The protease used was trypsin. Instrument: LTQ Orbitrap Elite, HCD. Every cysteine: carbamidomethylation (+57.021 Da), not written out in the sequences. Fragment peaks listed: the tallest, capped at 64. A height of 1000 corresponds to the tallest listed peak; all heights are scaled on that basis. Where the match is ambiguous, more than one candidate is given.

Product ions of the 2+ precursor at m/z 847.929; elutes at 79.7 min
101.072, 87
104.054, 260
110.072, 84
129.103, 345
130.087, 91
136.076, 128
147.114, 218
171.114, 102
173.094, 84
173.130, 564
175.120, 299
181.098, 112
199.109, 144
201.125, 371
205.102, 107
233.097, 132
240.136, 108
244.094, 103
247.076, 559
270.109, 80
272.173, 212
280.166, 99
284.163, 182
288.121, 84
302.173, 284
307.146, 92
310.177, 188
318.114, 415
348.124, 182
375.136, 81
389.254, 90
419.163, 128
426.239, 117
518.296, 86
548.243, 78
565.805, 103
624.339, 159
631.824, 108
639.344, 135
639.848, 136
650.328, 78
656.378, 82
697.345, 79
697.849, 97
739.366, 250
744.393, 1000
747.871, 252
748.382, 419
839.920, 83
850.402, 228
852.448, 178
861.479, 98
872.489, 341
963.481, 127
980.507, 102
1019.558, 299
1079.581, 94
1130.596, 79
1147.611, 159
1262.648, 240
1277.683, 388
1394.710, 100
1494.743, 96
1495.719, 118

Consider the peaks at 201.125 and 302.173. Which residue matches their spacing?
Spacing 101.048 -> threonine (T), residue mass 101.048.

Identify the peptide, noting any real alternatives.
SITMDQFKPEETLR [99%]

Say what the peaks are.
744.393 y6; 173.130 a2; 247.076 int(MD); 201.125 b2; 872.489 y7; 175.120 y1; 1019.558 y8; 302.173 b3; 104.054 M immonium; 747.871 y12^2+; 1262.648 y10; 284.163 b3-18; 348.124 int(TMD); 1147.611 y9; 233.097 int(TM); 631.824 y10^2+; 205.102 int(TM-28); 244.094 int(DQ); 565.805 y9-17^2+; 697.849 y11^2+ 13C; 1494.743 y12; 389.254 y3; 101.072 Q immonium; 518.296 y4; 375.136 int(MDQ); 697.345 y11^2+; 1130.596 y9-17; 548.243 b5

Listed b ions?
b2, b3 and b5.

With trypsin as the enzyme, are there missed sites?
There are none.

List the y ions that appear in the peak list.
y1, y3, y4, y6, y7, y8, y9, y10, y11 and y12.

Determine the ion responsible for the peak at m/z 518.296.
m/z 518.296 is y4: the last 4 residues (ETLR), charge 1+.